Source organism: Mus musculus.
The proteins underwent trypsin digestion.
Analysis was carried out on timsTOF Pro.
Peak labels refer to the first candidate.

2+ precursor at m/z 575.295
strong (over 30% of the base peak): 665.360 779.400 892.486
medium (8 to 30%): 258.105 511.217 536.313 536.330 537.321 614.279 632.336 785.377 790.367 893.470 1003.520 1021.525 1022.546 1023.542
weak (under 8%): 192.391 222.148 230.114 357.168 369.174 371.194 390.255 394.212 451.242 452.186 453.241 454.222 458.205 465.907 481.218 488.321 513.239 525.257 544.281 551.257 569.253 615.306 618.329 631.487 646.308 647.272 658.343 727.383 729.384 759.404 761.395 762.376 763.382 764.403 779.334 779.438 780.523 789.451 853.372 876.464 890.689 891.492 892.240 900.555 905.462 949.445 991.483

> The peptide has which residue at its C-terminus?
R, that is, arginine.

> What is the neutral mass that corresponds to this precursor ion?
In daltons, 1148.575, from (m/z − 1.00728) × 2.

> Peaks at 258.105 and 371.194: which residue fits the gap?
Measured gap 113.089 versus residue mass 113.084: a match to leucine or isoleucine (L/I).

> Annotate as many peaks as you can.
536.313 y4; 665.360 y5 +E; 779.400 y6 +N; 892.486 y7 +L; 1021.525 y8 +E; 258.105 b2 +[+57.0215]-AE; 371.194 b3 +L; 614.279 b5 +NE; 761.395 y6-H2O; 762.376 y6-NH3; 1003.520 y8-H2O; 230.114 a2

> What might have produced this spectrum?
1) [+57.0215]-AELNEFLTR [85%]

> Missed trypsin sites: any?
None were missed.

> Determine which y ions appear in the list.
y4, y5, y6, y7 and y8.